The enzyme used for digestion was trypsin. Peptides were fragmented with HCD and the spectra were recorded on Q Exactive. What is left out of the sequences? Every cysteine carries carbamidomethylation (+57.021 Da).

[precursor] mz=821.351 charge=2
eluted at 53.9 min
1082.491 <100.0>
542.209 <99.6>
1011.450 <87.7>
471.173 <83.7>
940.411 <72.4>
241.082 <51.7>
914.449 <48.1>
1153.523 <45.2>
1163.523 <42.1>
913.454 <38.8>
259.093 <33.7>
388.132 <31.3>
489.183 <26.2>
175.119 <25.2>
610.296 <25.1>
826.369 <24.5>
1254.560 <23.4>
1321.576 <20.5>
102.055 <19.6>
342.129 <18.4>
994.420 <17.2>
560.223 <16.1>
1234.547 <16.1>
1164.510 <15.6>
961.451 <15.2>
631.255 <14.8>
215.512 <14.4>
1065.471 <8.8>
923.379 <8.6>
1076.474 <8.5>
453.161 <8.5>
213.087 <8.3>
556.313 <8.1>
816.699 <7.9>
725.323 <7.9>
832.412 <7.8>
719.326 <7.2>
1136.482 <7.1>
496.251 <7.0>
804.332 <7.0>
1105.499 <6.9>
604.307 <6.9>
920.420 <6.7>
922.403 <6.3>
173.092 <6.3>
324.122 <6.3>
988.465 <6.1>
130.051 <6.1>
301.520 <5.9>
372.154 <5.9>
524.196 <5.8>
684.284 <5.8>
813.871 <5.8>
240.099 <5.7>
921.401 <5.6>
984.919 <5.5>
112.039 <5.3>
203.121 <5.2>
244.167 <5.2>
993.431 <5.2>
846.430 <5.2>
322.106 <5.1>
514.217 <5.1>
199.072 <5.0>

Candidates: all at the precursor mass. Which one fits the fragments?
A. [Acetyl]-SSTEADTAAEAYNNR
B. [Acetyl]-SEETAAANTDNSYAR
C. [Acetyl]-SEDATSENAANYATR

(B)
Matched b and y ion counts: 2 for A, 16 for B and 3 for C.

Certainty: very strong, 99%
Marked peaks: [(1082.491, "y10"), (542.209, "b5-H2O"), (1011.450, "y9"), (471.173, "b4-H2O"), (940.411, "y8"), (241.082, "b2-H2O"), (1153.523, "y11"), (259.093, "b2"), (388.132, "b3"), (489.183, "b4"), (175.119, "y1"), (610.296, "y5"), (826.369, "y7"), (1254.560, "y12"), (102.055, "a1"), (994.420, "y9-NH3"), (560.223, "b5"), (631.255, "b6"), (1065.471, "y10-NH3"), (923.379, "y8-NH3"), (725.323, "y6"), (496.251, "y4"), (922.403, "y8-H2O"), (173.092, "internal TA"), (130.051, "b1"), (684.284, "b7-H2O"), (993.431, "y9-H2O")]